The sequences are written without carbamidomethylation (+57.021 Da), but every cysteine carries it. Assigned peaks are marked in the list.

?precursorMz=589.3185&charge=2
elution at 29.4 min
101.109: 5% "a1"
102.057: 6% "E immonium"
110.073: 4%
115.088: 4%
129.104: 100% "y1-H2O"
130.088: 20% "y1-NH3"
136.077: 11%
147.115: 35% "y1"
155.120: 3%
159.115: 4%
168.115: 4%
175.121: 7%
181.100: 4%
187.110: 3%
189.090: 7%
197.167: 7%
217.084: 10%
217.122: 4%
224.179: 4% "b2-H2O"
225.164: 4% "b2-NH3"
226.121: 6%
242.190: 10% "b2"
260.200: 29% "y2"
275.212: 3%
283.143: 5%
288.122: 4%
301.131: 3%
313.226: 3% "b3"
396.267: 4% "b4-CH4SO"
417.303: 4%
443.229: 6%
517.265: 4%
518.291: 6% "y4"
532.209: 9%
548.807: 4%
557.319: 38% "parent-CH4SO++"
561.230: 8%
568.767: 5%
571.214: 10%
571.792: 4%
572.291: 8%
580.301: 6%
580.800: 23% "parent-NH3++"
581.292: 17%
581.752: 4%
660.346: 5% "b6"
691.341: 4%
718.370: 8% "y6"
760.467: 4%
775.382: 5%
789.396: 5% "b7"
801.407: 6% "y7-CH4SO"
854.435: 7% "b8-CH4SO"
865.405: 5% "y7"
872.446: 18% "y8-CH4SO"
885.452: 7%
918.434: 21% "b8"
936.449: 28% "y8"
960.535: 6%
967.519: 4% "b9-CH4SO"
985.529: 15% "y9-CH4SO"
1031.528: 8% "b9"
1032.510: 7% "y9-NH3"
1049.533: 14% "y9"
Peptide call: KLAM(+15.99)AEEELK (99%)
Modifications: oxidation on M4; Molecular formula: C50H88N12O18S; Precursor error: +13.9 ppm; Share of listed intensity explained: 68%; Precursor neutral mass: 1176.622 Da

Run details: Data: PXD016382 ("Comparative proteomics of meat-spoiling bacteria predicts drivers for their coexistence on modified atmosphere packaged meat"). Sample conditions: material: bacterial cells; medium: meat simulation medium; time: exponential growth phase. Proteins were subjected to digestion with trypsin. Peptides were fragmented with HCD and the spectra were recorded on Q Exactive HF-X.